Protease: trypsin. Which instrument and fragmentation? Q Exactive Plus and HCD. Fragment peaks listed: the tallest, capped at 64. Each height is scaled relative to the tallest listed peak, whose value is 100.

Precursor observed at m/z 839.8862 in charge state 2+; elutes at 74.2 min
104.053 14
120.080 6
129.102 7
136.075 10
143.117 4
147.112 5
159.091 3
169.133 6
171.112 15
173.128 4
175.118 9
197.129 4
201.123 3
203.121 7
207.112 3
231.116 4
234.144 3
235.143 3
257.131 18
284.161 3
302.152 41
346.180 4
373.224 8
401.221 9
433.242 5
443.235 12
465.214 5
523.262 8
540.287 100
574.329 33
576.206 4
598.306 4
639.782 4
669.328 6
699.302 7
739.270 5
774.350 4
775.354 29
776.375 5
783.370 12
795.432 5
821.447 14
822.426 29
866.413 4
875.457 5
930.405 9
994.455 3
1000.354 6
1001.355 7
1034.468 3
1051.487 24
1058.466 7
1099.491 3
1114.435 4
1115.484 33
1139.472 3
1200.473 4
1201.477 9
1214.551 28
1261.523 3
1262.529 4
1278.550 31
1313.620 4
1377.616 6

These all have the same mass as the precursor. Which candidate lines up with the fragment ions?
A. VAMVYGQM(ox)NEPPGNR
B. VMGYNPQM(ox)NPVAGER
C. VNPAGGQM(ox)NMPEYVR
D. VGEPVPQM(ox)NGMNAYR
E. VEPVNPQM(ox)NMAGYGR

VAMVYGQM(ox)NEPPGNR, candidate A. Matched b and y fragment ions: 16 for A, 2 for B, 1 for C, 2 for D and 2 for E.

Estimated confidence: firm, 99%
Explained peaks: 104.05 (imm M); 136.08 (imm Y); 143.12 (a2); 171.11 (b2); 175.12 (y1); 203.12 (int. MV-CO); 231.12 (int. MV); 302.15 (b3); 346.18 (y3); 373.22 (a4); 401.22 (b4); 443.24 (y4); 465.21 (int. AMVY); 523.26 (y5-NH3); 540.29 (y5); 639.78 (y11++); 669.33 (y6); 783.37 (y7); 866.41 (y8-CH4SO); 930.41 (y8); 1051.49 (y10-CH4SO); 1058.47 (y9); 1115.48 (y10); 1139.47 (b10); 1214.55 (y11-CH4SO); 1261.52 (y11-NH3); 1262.53 (y11-NH3 13C); 1278.55 (y11); 1313.62 (y12-CH4SO); 1377.62 (y12)